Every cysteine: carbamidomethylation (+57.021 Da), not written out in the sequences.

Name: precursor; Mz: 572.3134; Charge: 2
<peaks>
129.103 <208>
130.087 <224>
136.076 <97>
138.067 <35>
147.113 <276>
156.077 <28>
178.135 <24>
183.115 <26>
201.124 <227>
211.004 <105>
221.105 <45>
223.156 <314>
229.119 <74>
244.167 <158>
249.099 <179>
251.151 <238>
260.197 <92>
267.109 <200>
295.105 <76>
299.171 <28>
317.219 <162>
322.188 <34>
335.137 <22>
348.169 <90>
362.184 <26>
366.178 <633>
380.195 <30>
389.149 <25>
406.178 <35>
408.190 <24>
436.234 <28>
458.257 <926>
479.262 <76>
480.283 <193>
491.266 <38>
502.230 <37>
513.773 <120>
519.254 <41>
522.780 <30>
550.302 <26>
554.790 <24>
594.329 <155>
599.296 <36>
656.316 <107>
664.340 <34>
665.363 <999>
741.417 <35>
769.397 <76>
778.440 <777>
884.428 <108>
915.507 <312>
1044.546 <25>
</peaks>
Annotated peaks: y_1 +K 147.11; y_2 +L 260.20; y_3 +G 317.22; y_4 +Y 480.28; y_5 +N 594.33; y_6 +A 665.36; y_8 +HI 915.51; y_8++ 458.26; y_9 +E 1044.55; y_9++ 522.78; b_2 +VE 229.12; b_3 +H 366.18; b_4 +I 479.26; b_5 +A 550.30; b_6 +N 664.34; b_8 +YG 884.43; y_1-H2O 129.10; y_1-NH3 130.09; y_9-H2O++ 513.77; b_3-H2O 348.17; a_2 201.12; int HI-CO 223.16; int EH-H2O 249.10; int HI 251.15; int EH 267.11; int IAN 299.17; int HIA 322.19; int NYG 335.14; int EHI-H2O 362.18; int EHI 380.20; int HIAN 436.23; Y immonium 136.08
Peptide matches: {"VEHIANYGLK": "99%"}
PTMs: none; Molecular formula: C52H82N14O15; Calculated mass: 1142.6084 Da; Precursor error: +3.4 ppm; Cleavages seen: 9 of 9; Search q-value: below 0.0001; Source protein: Outer membrane protein assembly factor BamE domain-containing protein (BruAb1_0788, Q57DX8); Location: 121-130; Precursor neutral mass: 1142.612 Da; Residues whose order the peaks leave open: none

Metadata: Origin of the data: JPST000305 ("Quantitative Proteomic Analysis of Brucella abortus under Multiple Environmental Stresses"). Species: Brucella abortus. Conditions of this sample: strain: 104-M; material: cells. Protease used: trypsin. The mass spectrometer used for acquisition was Q Exactive.